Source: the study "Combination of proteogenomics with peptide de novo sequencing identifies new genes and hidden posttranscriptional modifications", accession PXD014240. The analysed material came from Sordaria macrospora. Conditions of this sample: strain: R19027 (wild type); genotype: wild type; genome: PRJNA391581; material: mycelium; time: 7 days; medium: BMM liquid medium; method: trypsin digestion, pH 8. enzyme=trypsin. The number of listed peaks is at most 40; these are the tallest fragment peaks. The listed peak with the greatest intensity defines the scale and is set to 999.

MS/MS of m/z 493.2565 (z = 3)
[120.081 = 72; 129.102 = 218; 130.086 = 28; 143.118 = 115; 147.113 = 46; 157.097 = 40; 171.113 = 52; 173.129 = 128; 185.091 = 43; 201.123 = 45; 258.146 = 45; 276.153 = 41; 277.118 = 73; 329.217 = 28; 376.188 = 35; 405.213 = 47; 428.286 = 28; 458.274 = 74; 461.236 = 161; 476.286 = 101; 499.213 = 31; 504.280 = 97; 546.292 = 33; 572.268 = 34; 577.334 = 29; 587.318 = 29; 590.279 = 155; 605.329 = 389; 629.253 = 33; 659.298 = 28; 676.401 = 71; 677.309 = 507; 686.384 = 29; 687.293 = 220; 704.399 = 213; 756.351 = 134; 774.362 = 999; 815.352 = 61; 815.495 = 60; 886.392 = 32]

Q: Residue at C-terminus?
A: Lysine [K].

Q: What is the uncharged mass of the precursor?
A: 1476.748 Da = 3 × (m/z − 1.00728).

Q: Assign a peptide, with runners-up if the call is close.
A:
  SLKFEVPSEGQEK (0.99)

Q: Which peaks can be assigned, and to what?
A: 120.081 imm(F), 129.102 y1-H2O, 130.086 y1-NH3, 147.113 y1, 157.097 PS-CO internal, 173.129 a2, 185.091 PS internal, 201.123 b2, 258.146 y2-H2O, 276.153 y2, 277.118 FE internal, 329.217 b3, 376.188 FEV internal, 405.213 KFE internal, 458.274 b4-H2O, 461.236 y4, 476.286 b4, 499.213 PSEGQ internal, 504.280 KFEV internal, 572.268 y5-H2O, 577.334 a5, 587.318 b5-H2O, 590.279 y5, 605.329 b5, 659.298 y6-H2O, 676.401 a6, 677.309 y6, 686.384 b6-H2O, 704.399 b6, 756.351 y7-H2O, 774.362 y7

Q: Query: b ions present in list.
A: b2, b3, b4, b5 and b6.

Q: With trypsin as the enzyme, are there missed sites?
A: 1 missed: after K3.

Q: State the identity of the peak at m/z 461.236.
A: m/z 461.236 is assigned as y4, that is, the last 4 residues (GQEK), charge 1+.